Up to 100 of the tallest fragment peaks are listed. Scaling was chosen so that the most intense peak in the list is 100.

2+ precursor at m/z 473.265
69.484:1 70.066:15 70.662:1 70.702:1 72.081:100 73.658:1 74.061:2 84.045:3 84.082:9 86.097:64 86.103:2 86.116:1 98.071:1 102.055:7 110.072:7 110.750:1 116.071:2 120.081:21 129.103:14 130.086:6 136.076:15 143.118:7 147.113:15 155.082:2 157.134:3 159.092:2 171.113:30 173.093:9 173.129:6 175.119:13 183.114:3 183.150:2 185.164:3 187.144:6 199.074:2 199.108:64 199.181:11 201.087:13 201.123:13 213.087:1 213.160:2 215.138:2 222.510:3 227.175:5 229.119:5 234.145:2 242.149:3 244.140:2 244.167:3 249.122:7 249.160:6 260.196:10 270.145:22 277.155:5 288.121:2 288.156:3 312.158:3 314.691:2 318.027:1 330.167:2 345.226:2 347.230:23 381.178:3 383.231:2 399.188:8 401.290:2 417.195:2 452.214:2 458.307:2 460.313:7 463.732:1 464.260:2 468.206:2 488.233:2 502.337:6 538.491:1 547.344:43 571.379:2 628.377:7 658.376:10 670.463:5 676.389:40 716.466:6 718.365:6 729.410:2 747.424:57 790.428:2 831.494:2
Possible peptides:
1. (fo)-AVAESLSLK, 80%
2. something else, 20%
Annotation: immonium V 72.081 | immonium E-18 84.045 | immonium K-17 84.082 | immonium L/I 86.097 | immonium E 102.055 | y1-18 129.103 | y1-17 130.086 | y1 147.113 | a2 171.113 | int(AE-28) 173.093 | int(SL-28) 173.129 | int(SL-18) 183.114 | b2 199.108 | int(AE) 201.087 | int(SL) 201.123 | a3 242.149 | y2 260.196 | b3 270.145 | int(AES) 288.121 | int(SLS) 288.156 | int(ESL-18) 312.158 | int(ESL) 330.167 | y3 347.230 | b4-18 381.178 | b4 399.188 | int(ESLS) 417.195 | y4 460.313 | parent-18^2 464.260 | b5-18 468.206 | y5 547.344 | y6-18 658.376 | y6 676.389 | y7-18 729.410 | y7 747.424

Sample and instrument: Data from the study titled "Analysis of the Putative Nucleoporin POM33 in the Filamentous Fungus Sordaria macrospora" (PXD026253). The sample was obtained from Sordaria macrospora. Sample details: material: mycelium; medium: biomalt maize medium (BMM), liquid; time: 3 days growth; extract: anti-TagRFP-T pulldown, in-gel tryptic digest. Proteins were proteolysed with trypsin. These spectra were measured on Q Exactive HF. Charge deconvolution was applied to those fragments whose charge was readable.